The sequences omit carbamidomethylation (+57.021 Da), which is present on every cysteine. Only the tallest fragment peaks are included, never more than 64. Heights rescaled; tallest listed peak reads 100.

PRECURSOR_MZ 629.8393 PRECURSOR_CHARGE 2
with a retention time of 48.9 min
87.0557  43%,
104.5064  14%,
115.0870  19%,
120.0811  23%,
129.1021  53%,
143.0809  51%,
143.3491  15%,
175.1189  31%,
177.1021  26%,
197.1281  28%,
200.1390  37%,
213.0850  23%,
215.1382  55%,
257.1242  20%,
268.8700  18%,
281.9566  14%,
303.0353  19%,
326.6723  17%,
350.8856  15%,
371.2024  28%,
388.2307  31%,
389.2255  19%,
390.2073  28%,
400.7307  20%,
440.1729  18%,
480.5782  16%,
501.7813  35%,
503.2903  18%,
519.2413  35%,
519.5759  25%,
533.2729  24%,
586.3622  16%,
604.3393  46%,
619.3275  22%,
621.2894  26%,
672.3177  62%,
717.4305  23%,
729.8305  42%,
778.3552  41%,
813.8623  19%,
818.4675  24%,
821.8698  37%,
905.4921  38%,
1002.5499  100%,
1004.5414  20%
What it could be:
1. AANPSTITITNR (confidence 99%)
PTMs: none; Molecular formula: C52H91N17O19; Theoretical neutral mass: 1257.6677 Da; Error: -2.9 ppm; Explained intensity: 37%; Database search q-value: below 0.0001; Source protein: Late competence protein ComER (BATR1942_11120, A0ABN3ZBG6); Location: 24-35
Assignments:
1002.55  y9
143.08  b2
604.34  y5
87.06  Imm-N
905.49  y8
501.78  y9++
175.12  y1
390.21  y3
818.47  y7
717.43  y6
400.73  y7-H2O++
257.12  b3
115.09  a2
503.29  y4

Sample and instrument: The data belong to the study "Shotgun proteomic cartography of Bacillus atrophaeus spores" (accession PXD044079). Source organism: Bacillus atrophaeus ATCC 9372. Sample conditions: strain: ATCC 9372; material: spores; extract: SDS-PAGE single band, trypsin digest. Digest: trypsin. MS instrument: Q Exactive HF.